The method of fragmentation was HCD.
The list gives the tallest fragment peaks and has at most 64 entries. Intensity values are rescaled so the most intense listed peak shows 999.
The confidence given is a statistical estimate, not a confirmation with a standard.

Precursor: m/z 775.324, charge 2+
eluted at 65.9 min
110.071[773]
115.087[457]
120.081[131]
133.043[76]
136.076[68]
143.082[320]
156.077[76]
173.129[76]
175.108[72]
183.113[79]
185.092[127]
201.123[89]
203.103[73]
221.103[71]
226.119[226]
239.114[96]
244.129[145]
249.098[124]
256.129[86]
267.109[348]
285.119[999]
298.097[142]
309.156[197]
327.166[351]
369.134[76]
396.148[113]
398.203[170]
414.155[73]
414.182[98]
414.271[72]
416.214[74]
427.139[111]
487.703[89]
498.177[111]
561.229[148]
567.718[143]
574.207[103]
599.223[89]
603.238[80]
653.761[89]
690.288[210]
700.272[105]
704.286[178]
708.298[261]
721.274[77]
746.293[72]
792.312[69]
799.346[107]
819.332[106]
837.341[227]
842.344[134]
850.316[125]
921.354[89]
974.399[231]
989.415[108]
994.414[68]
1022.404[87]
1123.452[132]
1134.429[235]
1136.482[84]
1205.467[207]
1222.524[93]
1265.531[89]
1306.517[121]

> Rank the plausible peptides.
[+43.0058]-VTTAC[+57.0215]HEFFEHE
Match confidence: 99%
Other contenders: none

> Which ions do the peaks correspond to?
110.07 Imm-H; 115.09 a1; 120.08 Imm-F; 133.04 Imm-C(cam); 143.08 b1; 175.11 int. TT-CO; 185.09 int. TT-H2O; 203.10 int. TT; 226.12 b2-H2O; 244.13 b2; 267.11 y2-H2O; 285.12 y2; 298.10 int. C[+57.0215]H; 327.17 b3-H2O; 369.13 int. AC[+57.0215]H; 396.15 y3-H2O; 398.20 b4-H2O; 416.21 b4; 427.14 int. C[+57.0215]HE; 487.70 y7²⁺; 498.18 int. AC[+57.0215]HE; 561.23 y4; 567.72 y8²⁺; 574.21 int. C[+57.0215]HEF; 603.24 y9²⁺; 653.76 y10²⁺; 690.29 y5-H2O; 704.29 y11²⁺; 708.30 y5; 819.33 y6-H2O; 837.34 y6; 842.34 b7; 974.40 y7; 989.42 b8; 1134.43 y8; 1136.48 b9; 1205.47 y9; 1265.53 b10; 1306.52 y10

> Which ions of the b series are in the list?
b1, b2, b4, b7, b8, b9 and b10.

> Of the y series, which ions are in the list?
y2, y4, y5, y6, y7, y8, y9, y10 and y11.

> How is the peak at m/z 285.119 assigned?
m/z 285.119 is assigned as y2, that is, the last 2 residues (HE), charge 1+.

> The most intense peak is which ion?
Peak m/z 285.119 -> y2: the last 2 residues (HE), charge 1+.